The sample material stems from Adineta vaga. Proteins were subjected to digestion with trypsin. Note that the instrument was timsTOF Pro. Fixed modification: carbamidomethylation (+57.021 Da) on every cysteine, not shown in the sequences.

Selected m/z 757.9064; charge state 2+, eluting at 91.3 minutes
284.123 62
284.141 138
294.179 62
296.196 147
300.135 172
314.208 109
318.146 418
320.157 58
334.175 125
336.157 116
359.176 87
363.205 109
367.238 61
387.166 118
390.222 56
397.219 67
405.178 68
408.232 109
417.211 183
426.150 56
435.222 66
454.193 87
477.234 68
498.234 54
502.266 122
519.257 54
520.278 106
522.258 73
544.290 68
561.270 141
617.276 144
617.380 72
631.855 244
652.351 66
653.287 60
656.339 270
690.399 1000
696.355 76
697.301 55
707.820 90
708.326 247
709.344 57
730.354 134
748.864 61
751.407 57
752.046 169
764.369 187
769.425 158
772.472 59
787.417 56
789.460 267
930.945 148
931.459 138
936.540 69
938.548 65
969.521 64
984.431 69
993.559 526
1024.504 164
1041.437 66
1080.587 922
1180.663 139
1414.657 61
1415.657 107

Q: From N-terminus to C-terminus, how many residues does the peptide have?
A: A total of 13 residues.

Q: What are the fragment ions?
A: 294.18 is y2 | 690.40 is y5 | 789.46 is y6 | 936.54 is y7 | 993.56 is y8 | 1080.59 is y9 | 336.16 is b3 | 435.22 is b4 | 522.26 is b5 | 631.86 is y11-H2O 2+ | 318.15 is b3-H2O | 417.21 is b4-H2O | 561.27 is b6-H2O | 708.33 is b7-H2O | 284.14 is PW internal | 544.29 is PWLF internal

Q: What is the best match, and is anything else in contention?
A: FSTVSGFVPWLFK [99%]

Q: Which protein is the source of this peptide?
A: GxGYxYP putative glycoside hydrolase C-terminal domain-containing protein (EDS130_LOCUS16224, A0A814I3X3, Adineta ricciae), residues 271 to 283; it is shared, with other genes numbering 5.